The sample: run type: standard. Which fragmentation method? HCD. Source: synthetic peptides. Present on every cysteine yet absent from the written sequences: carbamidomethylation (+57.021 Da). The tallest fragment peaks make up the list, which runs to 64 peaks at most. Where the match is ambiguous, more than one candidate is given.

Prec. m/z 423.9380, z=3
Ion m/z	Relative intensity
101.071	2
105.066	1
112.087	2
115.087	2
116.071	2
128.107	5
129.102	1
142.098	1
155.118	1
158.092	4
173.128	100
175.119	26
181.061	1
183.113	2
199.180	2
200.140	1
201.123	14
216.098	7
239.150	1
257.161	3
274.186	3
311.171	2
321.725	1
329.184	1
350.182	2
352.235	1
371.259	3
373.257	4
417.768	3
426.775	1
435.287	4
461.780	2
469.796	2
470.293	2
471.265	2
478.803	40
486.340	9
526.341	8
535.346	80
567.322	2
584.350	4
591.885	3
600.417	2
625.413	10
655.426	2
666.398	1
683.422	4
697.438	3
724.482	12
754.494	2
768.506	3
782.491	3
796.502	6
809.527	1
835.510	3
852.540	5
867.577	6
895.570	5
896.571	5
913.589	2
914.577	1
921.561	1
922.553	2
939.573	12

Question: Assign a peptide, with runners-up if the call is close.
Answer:
- SLLSQVRLVVR: very high

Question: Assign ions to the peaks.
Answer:
175.119,y1
274.186,y2
373.257,y3
486.340,y4
321.725,y5(2+)
371.259,y6(2+)
435.287,y7(2+)
478.803,y8(2+)
535.346,y9(2+)
591.885,y10(2+)
201.123,b2
158.092,y1-NH3
257.161,y2-NH3
625.413,y5-NH3
724.482,y6-NH3
852.540,y7-NH3
426.775,y7-NH3(2+)
939.573,y8-NH3
469.796,y8-H2O(2+)
470.293,y8-NH3(2+)
526.341,y9-H2O(2+)
183.113,b2-H2O
173.128,a2
216.098,internal SQ
311.171,internal LSQ-H2O
329.184,internal LSQ
471.265,internal SQVR
101.071,immonium Q
112.087,immonium R-NH3

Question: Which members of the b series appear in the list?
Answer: b2.

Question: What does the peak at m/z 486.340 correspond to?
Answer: m/z 486.340: y4, the last 4 residues (LVVR), charge 1+.